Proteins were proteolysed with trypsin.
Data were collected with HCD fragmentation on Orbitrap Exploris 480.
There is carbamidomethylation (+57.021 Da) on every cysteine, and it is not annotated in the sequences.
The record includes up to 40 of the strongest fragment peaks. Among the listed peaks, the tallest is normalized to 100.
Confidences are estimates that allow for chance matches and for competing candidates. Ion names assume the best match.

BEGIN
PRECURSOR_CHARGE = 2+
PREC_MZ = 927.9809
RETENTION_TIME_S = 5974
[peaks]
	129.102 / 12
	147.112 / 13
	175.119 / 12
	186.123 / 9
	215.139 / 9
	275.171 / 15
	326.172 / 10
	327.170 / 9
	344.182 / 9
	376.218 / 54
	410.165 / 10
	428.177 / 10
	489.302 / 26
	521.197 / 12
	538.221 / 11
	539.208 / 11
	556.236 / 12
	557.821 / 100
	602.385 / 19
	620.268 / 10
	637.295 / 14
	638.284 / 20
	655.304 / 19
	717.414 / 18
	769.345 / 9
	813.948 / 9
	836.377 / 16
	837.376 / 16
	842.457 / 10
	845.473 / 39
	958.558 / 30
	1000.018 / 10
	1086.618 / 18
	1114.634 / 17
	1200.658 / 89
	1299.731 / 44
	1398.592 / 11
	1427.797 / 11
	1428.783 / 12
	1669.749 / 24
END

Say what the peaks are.
1200.66 is y(10); 376.22 is y(3); 1299.73 is y(11); 845.47 is y(7); 958.56 is y(8); 489.30 is y(4); 638.28 is b(7)-NH3; 602.39 is y(5); 655.30 is b(7); 717.41 is y(6); 1086.62 is y(9); 275.17 is y(2); 637.30 is b(7)-H2O; 147.11 is y(1); 129.10 is y(1)-H2O; 556.24 is b(6); 1427.80 is y(12); 539.21 is b(6)-NH3; 538.22 is b(6)-H2O; 410.17 is b(5)-H2O; 428.18 is b(5); 215.14 is LT internal; 769.35 is b(8)

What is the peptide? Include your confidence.
GDGPTQVNQIQDLLTQK (near certain, 99%)

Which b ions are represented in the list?
b5, b6, b7 and b8.

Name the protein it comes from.
D-ribose-binding protein component of ABC transporter (RL2721, Q1MFR3, Rhizobium johnstonii), residues 66 to 82; number of other genes with the same peptide: 8.